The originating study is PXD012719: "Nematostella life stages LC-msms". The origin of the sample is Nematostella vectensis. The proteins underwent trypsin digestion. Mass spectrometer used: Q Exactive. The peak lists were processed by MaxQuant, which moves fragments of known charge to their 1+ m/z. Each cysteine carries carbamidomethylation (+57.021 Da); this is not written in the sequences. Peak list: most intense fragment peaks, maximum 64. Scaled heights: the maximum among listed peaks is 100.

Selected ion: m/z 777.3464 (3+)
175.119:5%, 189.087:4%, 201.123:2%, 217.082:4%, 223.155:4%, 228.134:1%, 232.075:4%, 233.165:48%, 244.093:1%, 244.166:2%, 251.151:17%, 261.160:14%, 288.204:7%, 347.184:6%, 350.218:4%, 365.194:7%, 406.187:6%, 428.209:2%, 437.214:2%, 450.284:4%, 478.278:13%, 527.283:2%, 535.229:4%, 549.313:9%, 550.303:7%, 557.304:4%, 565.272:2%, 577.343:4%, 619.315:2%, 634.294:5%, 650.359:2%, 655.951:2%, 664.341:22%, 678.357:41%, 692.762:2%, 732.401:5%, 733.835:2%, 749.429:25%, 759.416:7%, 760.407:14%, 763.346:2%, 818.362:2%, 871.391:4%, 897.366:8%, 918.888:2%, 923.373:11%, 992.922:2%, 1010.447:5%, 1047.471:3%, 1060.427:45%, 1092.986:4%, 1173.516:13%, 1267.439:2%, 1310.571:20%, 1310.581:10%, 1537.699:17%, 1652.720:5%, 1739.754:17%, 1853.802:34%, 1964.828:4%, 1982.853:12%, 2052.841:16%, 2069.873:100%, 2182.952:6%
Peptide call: FLSENSDNIHIHCEVEACR 99%
Molecular formula: C96H148N30O34S2
Calculated monoisotopic mass: 2329.0216 Da
Matched intensity: 67%
Bond coverage: 16 of 18
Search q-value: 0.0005
Organism: Nematostella vectensis
Neutral mass: 2329.017 Da
Order taken from the database: N8-I9, A17-C18
Marked peaks: 175.119 [y1], 189.087 [internal SE-CO], 201.123 [internal LS], 217.082 [internal SE], 223.155 [internal IH-CO], 228.134 [internal NI], 232.075 [internal AC], 233.165 [a2], 244.093 [internal EN], 251.151 [internal IH], 261.160 [b2], 365.194 [internal NIH], 406.187 [y3], 478.278 [internal NIHI], 535.229 [y4], 634.294 [y5], 763.346 [y6], 818.362 [y13-NH3++], 918.888 [y15-NH3++], 923.373 [y7], 1060.427 [y8], 1173.516 [y9], 1310.571 [y10], 1537.699 [y12], 1652.720 [y13], 1739.754 [y14], 1853.802 [y15], 1964.828 [y16-H2O], 1982.853 [y16], 2052.841 [y17-NH3], 2069.873 [y17], 2182.952 [y18]